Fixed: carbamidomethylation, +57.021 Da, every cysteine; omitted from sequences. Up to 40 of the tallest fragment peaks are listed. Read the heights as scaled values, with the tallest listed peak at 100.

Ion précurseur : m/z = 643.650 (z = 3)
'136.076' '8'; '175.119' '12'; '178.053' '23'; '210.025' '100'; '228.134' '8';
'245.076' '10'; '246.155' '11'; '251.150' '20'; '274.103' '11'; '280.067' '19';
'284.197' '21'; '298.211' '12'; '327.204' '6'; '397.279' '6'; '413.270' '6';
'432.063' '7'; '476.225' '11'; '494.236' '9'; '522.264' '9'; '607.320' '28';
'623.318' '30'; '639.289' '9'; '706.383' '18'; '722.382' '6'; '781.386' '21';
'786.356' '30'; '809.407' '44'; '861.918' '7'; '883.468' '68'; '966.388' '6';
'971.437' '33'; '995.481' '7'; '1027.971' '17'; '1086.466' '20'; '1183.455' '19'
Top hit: HLGGEIVNNGESVTFEAR
Match confidence: 99%
Molecular formula: C82H129N25O29; Monoisotopic mass: 1927.9388 Da; Bond coverage: 11 of 17; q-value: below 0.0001; Residues whose order the peaks leave open: H1-L2, G3-E5, G10-E11, F15-E16
Explained peaks:
y1: 175.12
internal LGG: 228.13
y2: 246.16
b2: 251.15
internal GES: 274.10
internal IVN: 327.20
b5-H2O: 476.23
b5: 494.24
y4: 522.26
b6: 607.32
y5: 623.32
b7: 706.38
y6: 722.38
y7: 809.41
y9: 995.48

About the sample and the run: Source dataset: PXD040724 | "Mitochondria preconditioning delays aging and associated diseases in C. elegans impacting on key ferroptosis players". Source species: Caenorhabditis elegans. Sample conditions: material: whole worms; extract: tryptic digest of worm lysate. Enzymatic digestion was performed using trypsin. Instrument: Q Exactive.